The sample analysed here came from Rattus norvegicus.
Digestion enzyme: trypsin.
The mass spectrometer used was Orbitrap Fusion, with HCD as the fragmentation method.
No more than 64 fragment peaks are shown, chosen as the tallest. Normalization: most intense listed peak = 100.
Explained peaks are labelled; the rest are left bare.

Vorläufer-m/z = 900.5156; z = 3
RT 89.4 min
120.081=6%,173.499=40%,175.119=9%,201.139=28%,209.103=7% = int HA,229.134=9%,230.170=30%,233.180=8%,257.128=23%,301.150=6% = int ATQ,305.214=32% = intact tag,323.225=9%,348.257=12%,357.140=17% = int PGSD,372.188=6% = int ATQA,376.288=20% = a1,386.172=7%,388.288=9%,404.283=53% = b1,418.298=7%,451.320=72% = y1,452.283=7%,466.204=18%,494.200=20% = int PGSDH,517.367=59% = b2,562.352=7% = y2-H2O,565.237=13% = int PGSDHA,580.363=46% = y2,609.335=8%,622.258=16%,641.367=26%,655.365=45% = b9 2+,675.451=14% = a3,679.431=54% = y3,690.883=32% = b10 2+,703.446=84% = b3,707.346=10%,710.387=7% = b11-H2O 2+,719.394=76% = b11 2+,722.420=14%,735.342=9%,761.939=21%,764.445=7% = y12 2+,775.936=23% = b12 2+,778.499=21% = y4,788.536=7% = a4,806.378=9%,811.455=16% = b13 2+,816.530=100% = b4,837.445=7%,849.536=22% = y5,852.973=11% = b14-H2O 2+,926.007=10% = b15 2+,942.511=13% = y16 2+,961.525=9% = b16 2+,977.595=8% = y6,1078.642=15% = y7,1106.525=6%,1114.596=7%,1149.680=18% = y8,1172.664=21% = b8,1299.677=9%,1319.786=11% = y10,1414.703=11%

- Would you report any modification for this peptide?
  Yes, this peptide carries a TMTpro tag on the N-terminus and a TMTpro tag on K20.

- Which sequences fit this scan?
  [+304.2071]-VLWIPGSDHAGIATQAVVEK[+304.2071] (0.99)

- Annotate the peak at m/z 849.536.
  The signal at m/z 849.536 corresponds to y5, namely the last 5 residues (AVVEK), charge 1+.

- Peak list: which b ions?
  b1, b2, b3, b4, b8, b9, b10, b11, b12, b13, b15 and b16.